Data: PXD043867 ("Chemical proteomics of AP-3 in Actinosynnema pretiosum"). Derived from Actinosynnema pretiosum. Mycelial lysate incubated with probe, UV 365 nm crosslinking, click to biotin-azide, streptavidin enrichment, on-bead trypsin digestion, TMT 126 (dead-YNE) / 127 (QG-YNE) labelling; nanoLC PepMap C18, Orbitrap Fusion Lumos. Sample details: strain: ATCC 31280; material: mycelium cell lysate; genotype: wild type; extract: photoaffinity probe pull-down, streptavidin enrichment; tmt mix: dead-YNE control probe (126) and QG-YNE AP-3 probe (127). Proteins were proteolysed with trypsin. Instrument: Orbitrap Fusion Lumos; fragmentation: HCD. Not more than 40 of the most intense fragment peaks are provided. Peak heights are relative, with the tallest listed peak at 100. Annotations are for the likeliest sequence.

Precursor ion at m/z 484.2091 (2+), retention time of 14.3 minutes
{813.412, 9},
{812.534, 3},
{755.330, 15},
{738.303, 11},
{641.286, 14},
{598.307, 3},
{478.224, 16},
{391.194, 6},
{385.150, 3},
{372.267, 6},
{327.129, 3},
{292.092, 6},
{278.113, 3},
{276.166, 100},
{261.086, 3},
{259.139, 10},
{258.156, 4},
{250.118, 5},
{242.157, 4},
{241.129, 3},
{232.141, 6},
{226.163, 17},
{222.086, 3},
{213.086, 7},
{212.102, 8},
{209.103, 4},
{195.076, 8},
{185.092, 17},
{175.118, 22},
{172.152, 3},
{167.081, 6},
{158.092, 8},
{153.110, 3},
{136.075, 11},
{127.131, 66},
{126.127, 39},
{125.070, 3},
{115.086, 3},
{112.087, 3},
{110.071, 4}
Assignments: 175.118 y1; 276.166 y2; 391.194 y3; 478.224 y4; 641.286 y5; 755.330 y6; 213.086 b2; 327.129 b3; 158.092 y1-NH3; 258.156 y2-H2O; 259.139 y2-NH3; 738.303 y6-NH3; 195.076 b2-H2O; 185.092 a2; 212.102 internal-PN; 250.118 internal-NY-CO; 278.113 internal-NY; 112.087 imm R-NH3; 136.075 imm Y
Rank 1: DPNYSDTR, firm
PTMs: none | Chemical formula: C39H58N12O17 | Error: -0.7 ppm | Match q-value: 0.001 | Source protein: Transaldolase (tal, A0AA45L4Q3) | Position in protein: 274-281 | Taxon: Actinosynnema pretiosum | Observed mass: 966.404 Da | Order not fixed by the main ion series: D1-P2